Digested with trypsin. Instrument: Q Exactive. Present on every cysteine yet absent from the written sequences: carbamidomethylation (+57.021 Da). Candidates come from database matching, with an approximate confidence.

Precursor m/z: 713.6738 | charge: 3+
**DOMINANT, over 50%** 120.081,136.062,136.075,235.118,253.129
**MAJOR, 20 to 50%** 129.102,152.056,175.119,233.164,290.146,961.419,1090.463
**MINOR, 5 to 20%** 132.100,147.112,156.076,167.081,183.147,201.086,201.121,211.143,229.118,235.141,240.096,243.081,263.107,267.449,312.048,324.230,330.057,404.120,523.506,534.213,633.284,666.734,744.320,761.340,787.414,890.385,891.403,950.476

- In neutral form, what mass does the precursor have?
  In daltons, 2138.000, from (m/z − 1.00728) × 3.

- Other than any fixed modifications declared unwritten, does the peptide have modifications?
  No reportable modification.

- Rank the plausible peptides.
  1. QMGFPLIYVEAEQVEDDR - confident, 99%

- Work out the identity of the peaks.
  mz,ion
120.081,imm. F
136.075,imm. Y
175.119,y1
183.147,internal PL-28
201.086,internal EA
211.143,internal PL
229.118,internal VE
243.081,b2-17
290.146,y2
324.230,internal PLI
534.213,y4
633.284,y5
744.320,y6-17
761.340,y6
787.414,b7
890.385,y7
950.476,b8
961.419,y8
1090.463,y9

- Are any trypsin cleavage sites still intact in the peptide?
  No missed cleavages.

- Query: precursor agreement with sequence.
  m/z (calc) = 713.6736; error = +0.3 ppm.

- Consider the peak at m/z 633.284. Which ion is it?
  Peak m/z 633.284 -> y5: the last 5 residues (VEDDR), charge 1+.